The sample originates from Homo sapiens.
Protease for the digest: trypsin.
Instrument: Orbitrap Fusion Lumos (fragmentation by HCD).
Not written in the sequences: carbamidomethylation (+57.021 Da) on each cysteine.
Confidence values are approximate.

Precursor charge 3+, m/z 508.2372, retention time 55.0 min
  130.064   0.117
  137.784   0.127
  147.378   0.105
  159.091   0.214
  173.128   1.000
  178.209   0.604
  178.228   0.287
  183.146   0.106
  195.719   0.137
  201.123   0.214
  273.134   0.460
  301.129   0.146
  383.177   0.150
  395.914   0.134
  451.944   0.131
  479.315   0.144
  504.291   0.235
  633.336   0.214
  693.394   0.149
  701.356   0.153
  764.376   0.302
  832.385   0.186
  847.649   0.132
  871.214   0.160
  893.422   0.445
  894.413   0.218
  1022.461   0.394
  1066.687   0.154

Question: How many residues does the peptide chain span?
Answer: It contains 11 residues.

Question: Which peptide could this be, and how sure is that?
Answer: SLNWEEMEK(+114.04)SR
Conf.: 99%
Could also be: nothing close

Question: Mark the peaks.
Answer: {"a2": 173.128, "internal NW-CO": 273.134, "y6": 893.422, "y7": 1022.461, "y5": 764.376, "y3": 504.291, "Imm-W": 159.091, "y4": 633.336, "b2": 201.123, "internal NW": 301.129}